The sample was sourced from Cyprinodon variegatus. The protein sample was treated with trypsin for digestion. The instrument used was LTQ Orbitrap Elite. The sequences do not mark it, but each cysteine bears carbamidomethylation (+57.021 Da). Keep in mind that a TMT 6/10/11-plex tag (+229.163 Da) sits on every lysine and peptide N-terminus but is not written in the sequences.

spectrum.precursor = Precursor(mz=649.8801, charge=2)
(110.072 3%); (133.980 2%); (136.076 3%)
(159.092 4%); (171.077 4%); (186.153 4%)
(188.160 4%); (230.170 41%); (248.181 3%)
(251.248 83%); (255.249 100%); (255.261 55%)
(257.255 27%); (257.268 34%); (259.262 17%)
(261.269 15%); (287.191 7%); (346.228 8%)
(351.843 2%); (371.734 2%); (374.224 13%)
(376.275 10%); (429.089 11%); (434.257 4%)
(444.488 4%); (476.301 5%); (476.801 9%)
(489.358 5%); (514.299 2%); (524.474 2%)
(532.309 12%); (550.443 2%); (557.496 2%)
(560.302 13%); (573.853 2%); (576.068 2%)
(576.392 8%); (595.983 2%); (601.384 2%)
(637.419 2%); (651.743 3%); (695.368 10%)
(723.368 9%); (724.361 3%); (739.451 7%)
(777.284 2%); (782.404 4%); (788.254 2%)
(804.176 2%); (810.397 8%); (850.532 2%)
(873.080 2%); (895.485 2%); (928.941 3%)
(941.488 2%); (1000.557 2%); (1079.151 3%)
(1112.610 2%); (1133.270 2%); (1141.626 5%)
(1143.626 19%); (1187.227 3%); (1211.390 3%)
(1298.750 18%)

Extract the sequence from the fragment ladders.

The precursor's neutral mass is 1297.746 Da, given m/z 649.8801 and charge 2+.

y series, read from the C-terminus, beginning at water plus a proton (19.018):
y1 376.275: +357.257 = K(+229.16)
y2 489.358: +113.083 = L/I
y3 576.392: +87.034 = S
y4 739.451: +163.059 = Y
From the last y ion to the whole peptide (MH+): 559.30 = a gap, left open

The b series is read from the N-terminus and starts from a proton (1.007):
b1 287.191: +286.184 = G with the terminal +229.16
b2 374.224: +87.033 = S
b3 560.302: +186.078 = W
b4 723.368: +163.066 = Y
b5 810.397: +87.029 = S
From the final b ion to the whole peptide (MH+ minus water): 470.35 = a gap that may be K(+229.16) + L/I (this step gives no order)

The peptide matched here is GSWYSLK; its mass is calculated as 1297.744 Da. Telling L from I takes more than these masses.

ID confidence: high
Annotated peaks:
376.28	y1
489.36	y2
576.39	y3
739.45	y4
287.19	b1
374.22	b2
560.30	b3
723.37	b4
810.40	b5
346.23	a2
532.31	a3
695.37	a4
782.40	a5
1298.75	precursor
136.08	immonium Y
159.09	immonium W
230.17	tag ion